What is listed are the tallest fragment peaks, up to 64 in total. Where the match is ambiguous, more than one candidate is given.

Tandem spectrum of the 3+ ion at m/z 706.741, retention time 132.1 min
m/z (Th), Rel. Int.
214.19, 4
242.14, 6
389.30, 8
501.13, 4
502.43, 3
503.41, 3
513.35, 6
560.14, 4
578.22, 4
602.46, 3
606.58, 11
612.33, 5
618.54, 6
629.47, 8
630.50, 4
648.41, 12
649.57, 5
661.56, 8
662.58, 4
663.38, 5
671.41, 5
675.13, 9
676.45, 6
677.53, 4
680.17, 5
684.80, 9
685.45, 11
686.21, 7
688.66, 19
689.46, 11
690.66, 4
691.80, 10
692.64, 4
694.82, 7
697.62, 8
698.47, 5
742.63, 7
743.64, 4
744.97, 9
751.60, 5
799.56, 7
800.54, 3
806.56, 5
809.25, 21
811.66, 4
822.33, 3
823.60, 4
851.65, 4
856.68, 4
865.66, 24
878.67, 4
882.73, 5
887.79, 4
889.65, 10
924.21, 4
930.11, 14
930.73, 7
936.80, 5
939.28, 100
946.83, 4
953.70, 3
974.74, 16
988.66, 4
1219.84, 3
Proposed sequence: [+57.0215]-IAFLQLRDGTGFIQGVVVK
ID confidence: 0.85
Not ruled out: nothing close
Calculated mass: 2117.1997 Da
Backbone bonds with an ion: 12 of 18
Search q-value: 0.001
Organism: Bacillus subtilis
Measured neutral mass: 2117.201 Da
Order not fixed by the main ion series: D8-T10, Q14-V16, V17-K19
Peak assignments: 939.28 = y17²⁺, 865.66 = y16²⁺, 809.25 = y15²⁺, 688.66 = y13²⁺, 974.74 = y18²⁺, 930.11 = y17-H2O²⁺, 606.58 = b11-H2O²⁺, 889.65 = y8, 744.97 = y14²⁺, 389.30 = b3, 629.47 = y6, 742.63 = y7, 242.14 = b2, 946.83 = y9, 887.79 = b16²⁺, 214.19 = a2, 502.43 = b4, 1219.84 = y12

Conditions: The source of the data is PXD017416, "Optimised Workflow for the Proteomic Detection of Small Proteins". Species of origin: Bacillus subtilis subsp. subtilis str. 168. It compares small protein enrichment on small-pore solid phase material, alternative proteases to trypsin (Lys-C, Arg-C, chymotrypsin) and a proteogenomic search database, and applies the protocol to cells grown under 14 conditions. Recorded for this sample: strain: 168 trp+; material: cells; extract: Lys-C digest; method: LTQ Orbitrap Elite, CID. Protein cleavage by trypsin. MS/MS fragmentation: CID. Low-resolution MS/MS; allow 0.5 m/z on fragment masses.